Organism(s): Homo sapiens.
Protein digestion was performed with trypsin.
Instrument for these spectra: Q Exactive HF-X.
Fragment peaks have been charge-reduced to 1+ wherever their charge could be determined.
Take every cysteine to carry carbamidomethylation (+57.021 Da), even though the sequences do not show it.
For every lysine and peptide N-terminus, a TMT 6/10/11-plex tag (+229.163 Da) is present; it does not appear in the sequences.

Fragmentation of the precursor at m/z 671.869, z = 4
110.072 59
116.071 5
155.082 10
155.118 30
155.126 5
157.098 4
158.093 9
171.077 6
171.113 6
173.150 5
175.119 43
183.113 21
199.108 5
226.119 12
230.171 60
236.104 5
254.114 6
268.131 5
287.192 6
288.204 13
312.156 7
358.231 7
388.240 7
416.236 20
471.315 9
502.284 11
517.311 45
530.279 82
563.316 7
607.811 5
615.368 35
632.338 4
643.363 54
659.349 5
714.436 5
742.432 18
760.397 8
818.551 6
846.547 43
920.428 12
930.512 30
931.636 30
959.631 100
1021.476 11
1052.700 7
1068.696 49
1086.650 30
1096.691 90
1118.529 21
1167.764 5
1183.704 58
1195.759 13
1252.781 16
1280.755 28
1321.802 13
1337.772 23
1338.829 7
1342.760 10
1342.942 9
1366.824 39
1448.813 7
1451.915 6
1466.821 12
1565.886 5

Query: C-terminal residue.
R = arginine.

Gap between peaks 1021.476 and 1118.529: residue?
gap=97.053; residue=proline (P); residue mass=97.053

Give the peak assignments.
175.119 y1+ +R, 288.204 y2+ +L, 659.349 y5+ +NQE, 760.397 y6+ +T, 920.428 y7+ +C, 1021.476 y8+ +T, 1118.529 y9+ +P, 388.240 b2+ +AS, 846.547 b4+ +TK, 959.631 b5+ +L, 1096.691 b6+ +H, 1195.759 b7+ +V, 1252.781 b8+ +G, 1366.824 b9+ +N, 158.093 y1-NH3+, 471.315 b5-H2O++, 818.551 a4+, 931.636 a5+, 1068.696 a6+, 1167.764 a7+, 1338.829 a9+, 110.072 imm(H), 230.171 tag ion

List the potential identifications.
ASTKLHVGNISPTCTNQELR, 99%

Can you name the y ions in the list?
y1, y2, y5, y6, y7, y8 and y9.

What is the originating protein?
RNA-binding protein 4B (RBM4B, Q9BQ04), residues 76 to 95.